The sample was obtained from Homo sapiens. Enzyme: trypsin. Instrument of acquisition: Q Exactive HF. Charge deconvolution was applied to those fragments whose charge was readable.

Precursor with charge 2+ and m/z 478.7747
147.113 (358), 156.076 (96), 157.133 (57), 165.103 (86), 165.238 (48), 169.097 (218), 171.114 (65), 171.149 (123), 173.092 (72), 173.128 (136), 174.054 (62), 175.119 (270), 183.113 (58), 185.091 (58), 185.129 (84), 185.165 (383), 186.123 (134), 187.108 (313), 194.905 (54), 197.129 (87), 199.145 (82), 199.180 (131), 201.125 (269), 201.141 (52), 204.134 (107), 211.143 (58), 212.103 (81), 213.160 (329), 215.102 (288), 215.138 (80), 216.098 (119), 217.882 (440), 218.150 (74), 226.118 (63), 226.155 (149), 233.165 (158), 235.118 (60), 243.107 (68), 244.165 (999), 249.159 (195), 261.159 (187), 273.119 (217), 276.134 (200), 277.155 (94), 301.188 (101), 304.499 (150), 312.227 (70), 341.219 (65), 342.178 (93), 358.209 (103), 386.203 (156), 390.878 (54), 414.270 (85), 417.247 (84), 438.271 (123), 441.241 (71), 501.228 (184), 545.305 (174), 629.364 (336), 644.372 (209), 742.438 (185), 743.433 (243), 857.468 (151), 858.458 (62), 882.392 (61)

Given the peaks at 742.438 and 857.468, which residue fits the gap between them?
With a residue mass of 115.027, aspartate (D) matches the gap of 115.030.

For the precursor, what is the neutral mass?
First m/z − 1.00728, then × 2: 955.535 Da.

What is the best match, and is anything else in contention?
VDISQGIPK
Estimated confidence: high, 99%

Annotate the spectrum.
{"147.113": "y1", "244.165": "y2", "414.270": "y4", "629.364": "y6", "742.438": "y7", "857.468": "y8", "215.102": "b2", "226.155": "y2-H2O", "187.108": "a2", "273.119": "int(SQG)", "386.203": "int(ISQG)"}

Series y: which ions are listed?
y1, y2, y4, y6, y7 and y8.

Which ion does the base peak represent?
For m/z 244.165, the assignment is y2: the last 2 residues (PK), charge 1+.